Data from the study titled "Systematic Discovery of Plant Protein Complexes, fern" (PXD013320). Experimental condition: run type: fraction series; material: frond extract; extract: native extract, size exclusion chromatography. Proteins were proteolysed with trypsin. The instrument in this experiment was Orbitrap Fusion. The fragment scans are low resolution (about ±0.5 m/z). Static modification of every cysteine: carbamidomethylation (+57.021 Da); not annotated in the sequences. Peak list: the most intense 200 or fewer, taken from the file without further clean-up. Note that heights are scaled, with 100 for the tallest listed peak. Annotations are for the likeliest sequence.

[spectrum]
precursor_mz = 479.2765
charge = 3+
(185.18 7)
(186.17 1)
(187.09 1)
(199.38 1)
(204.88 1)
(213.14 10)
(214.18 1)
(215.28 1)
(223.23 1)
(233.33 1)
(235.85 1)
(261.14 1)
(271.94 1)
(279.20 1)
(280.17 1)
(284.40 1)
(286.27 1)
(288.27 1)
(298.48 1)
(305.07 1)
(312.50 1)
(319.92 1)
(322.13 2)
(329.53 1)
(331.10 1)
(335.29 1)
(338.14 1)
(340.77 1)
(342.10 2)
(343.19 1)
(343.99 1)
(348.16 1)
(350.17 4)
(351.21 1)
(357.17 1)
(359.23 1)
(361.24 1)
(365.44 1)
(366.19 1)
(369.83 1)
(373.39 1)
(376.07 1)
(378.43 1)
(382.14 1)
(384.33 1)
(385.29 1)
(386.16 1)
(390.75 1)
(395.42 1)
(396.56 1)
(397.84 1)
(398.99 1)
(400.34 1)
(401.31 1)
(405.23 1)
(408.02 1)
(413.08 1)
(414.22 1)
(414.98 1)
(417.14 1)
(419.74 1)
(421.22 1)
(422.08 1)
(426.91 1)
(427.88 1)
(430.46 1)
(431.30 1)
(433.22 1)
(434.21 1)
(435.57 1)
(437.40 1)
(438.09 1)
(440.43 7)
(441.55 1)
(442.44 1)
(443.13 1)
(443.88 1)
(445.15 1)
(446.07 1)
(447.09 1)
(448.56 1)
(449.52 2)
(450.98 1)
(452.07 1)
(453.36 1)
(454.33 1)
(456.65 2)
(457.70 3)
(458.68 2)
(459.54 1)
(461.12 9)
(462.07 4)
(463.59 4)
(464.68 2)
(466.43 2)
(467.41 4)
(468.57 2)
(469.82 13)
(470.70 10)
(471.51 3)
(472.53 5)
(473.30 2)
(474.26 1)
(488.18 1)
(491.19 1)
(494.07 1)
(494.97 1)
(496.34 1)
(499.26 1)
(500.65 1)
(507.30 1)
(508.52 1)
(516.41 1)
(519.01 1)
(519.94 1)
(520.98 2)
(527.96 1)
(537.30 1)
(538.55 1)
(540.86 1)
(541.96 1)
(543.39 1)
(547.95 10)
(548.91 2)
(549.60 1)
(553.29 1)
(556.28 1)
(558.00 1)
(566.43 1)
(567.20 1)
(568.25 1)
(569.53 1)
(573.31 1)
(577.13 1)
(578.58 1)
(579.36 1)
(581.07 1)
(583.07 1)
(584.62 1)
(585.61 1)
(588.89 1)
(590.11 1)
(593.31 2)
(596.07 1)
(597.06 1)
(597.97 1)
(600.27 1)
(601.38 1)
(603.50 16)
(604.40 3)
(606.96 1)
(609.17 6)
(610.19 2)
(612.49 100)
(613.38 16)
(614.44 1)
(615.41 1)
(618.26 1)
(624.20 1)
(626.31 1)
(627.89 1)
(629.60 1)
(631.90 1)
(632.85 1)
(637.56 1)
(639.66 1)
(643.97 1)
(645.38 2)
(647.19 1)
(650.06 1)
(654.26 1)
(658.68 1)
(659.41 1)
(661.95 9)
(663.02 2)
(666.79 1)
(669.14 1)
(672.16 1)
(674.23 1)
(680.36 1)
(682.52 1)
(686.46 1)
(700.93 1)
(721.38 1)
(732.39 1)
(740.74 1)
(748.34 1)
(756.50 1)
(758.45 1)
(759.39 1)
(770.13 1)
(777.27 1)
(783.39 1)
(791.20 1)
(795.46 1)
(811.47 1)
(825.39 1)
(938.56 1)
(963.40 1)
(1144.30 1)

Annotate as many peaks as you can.
y8++ 469.82
y10++ 547.95
y11++ 612.49
y12++ 661.95
b2+ 213.14
y11-H2O++ 603.50
a2+ 185.18
y8-H2O++ or y8-NH3++ 461.12

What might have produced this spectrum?
LVEGVEEILHIGK - 99%

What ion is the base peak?
The m/z 612.49 peak is y11++, meaning the last 11 residues (EGVEEILHIGK), charge 2+.

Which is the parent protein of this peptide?
Phospholipase D (KP509_21G083200, A0A8T2SBY7), residues 35 to 47.